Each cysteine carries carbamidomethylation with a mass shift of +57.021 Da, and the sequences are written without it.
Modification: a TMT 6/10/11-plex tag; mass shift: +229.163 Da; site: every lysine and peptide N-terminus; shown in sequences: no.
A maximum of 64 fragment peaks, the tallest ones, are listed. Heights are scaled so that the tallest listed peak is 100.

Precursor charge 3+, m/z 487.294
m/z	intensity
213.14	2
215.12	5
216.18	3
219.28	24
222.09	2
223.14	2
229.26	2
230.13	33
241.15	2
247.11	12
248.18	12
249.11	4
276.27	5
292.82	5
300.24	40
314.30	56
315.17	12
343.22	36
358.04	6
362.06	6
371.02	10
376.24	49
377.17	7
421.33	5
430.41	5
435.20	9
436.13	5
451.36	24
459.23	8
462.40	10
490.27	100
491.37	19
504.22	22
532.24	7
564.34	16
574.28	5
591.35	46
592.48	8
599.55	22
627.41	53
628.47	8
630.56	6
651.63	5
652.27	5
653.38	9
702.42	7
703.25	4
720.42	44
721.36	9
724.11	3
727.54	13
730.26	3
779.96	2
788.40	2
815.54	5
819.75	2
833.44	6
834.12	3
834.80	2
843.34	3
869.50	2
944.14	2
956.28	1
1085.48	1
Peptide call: LFHLESQK
Conf.: very high, 99%
Modifications: only the fixed ones
Molecular formula: C62[13C]8H112N14[15N]2O17
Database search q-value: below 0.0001
Protein match: Lymphocyte antigen 75 (Ly75, Q60767)
Protein positions: 75-82
Taxon: Mus musculus
Residues the ladder does not order: none
Ions assigned: 376.24 is y1, 504.22 is y2, 591.35 is y3, 720.42 is y4, 833.44 is y5, 343.22 is b1, 490.27 is b2, 627.41 is b3, 314.30 is b3 2+, 371.02 is b4 2+, 869.50 is b5, 435.20 is b5 2+, 574.28 is y3-NH3, 702.42 is y4-H2O, 815.54 is y5-H2O, 462.40 is a2, 377.17 is y1 13C, 491.37 is b2 13C, 592.48 is y3 13C, 628.47 is b3 13C, 721.36 is y4 13C

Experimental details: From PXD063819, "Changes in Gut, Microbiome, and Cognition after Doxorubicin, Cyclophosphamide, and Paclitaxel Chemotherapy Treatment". Derived from Mus musculus. Peptides were produced with trypsin as the protease. Spectra were acquired on Orbitrap Eclipse. Expect fragment mass errors of up to 0.5 m/z.